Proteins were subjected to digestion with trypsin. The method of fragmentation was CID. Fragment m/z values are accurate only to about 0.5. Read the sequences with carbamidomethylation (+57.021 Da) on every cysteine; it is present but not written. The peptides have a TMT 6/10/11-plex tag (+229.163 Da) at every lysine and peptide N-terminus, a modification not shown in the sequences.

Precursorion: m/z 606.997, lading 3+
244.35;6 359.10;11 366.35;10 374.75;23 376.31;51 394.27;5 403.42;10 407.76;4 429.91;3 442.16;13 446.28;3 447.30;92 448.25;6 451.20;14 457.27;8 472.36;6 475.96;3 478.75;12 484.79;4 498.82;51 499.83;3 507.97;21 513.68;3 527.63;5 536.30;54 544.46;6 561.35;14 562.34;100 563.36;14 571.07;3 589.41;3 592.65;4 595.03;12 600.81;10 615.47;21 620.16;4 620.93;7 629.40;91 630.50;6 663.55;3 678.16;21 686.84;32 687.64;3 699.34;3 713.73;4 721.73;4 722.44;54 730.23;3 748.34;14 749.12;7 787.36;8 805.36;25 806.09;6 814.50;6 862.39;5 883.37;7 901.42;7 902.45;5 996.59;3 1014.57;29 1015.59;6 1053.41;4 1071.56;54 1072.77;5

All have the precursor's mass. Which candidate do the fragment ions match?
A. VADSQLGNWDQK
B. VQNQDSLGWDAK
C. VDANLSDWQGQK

Choose B, VQNQDSLGWDAK.

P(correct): 99%
Fragment matches: 374.75 (y4^2), 376.31 (y1), 403.42 (y5^2), 442.16 (b6-H2O^2), 447.30 (y2), 448.25 (y2 isotope), 451.20 (b6^2), 457.27 (b2), 498.82 (b7-H2O^2), 507.97 (b7^2), 536.30 (b8^2), 562.34 (y3), 563.36 (y3 isotope), 629.40 (b9^2), 686.84 (b10^2), 699.34 (b4), 722.44 (b11^2), 748.34 (y4), 805.36 (y5), 814.50 (b5), 901.42 (b6), 902.45 (b6 isotope), 1014.57 (b7), 1015.59 (b7 isotope), 1071.56 (b8)